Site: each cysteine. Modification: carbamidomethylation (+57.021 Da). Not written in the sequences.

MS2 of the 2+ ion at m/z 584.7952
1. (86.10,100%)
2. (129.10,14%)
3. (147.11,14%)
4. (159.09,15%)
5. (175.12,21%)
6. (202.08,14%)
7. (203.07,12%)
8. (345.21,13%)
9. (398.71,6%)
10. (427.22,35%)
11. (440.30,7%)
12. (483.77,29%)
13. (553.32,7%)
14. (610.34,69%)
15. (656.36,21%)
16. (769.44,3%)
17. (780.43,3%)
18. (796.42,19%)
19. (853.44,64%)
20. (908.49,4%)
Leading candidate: SDIGWGHQIR, probability 99%
Formula: C51H77N17O15 | Precursor error: -2.3 ppm | Matched intensity: 80% | Backbone bonds with an ion: 6 of 9 | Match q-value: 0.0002 | Taxon: Pseudomonas putida | Neutral mass: 1167.576 Da | Residues the ladder does not order: S1-D2, H7-I9
Annotation:
1. (86.10,100%) L/I immonium
2. (129.10,14%) unknown
3. (147.11,14%) unknown
4. (159.09,15%) W immonium
5. (175.12,21%) y1
6. (202.08,14%) unknown
7. (203.07,12%) b2
8. (345.21,13%) unknown
9. (398.71,6%) y6++
10. (427.22,35%) y7++
11. (440.30,7%) unknown
12. (483.77,29%) y8++
13. (553.32,7%) y4
14. (610.34,69%) y5
15. (656.36,21%) unknown
16. (769.44,3%) unknown
17. (780.43,3%) unknown
18. (796.42,19%) y6
19. (853.44,64%) y7
20. (908.49,4%) unknown

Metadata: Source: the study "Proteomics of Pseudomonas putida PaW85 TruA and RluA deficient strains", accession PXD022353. The biological material was derived from Pseudomonas putida KT2440. Recorded for this sample: strain: PaW85 (KT2440 isogenic); material: whole cells; genotype: rluA deletion; medium: M9 glucose + casamino acids; time: mid-log phase. Protease: trypsin. The experiment used LTQ Orbitrap XL as its mass spectrometer.